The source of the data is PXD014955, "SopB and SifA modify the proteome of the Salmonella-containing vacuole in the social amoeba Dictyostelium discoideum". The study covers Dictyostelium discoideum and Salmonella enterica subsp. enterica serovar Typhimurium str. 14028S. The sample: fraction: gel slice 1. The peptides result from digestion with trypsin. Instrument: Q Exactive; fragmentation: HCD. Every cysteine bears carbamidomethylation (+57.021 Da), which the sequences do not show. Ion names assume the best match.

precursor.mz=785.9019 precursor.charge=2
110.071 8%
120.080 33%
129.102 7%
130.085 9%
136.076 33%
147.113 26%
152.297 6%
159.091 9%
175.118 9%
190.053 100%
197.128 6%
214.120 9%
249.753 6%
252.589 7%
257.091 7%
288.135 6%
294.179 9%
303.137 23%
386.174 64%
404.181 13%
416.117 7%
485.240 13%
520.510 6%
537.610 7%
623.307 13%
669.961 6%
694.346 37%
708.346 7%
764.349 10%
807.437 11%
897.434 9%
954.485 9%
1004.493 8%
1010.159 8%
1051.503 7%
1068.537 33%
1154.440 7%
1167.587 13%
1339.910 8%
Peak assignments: 120.080: imm. F, 129.102: y1-H2O+, 130.085: y1-NH3+, 147.113: y1+, 190.053: b1+, 294.179: y2+, 303.137: b2+, 386.174: b3-H2O+, 404.181: b3+, 485.240: b4-H2O+, 623.307: y5+, 694.346: y6+, 764.349: b6+, 807.437: y7+, 954.485: y8+, 1051.503: y9-NH3+, 1068.537: y9+, 1167.587: y10+
Candidates, best first:
- (+42.01)-M(+15.99)LTVNFLATNNFK (near certain, 99%)
PTMs: acetylation on the N-terminus and oxidation on M1; Molecular formula: C71H111N17O21S; Calculated mass: 1569.7861 Da; Error: +2.0 ppm; Matched intensity: 70%; Bonds covered: 10 of 12; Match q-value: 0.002; Protein match: Ubiquitin domain-containing protein (DDB_G0269462, Q55DZ2); Residues: 1-13; Neutral mass: 1569.789 Da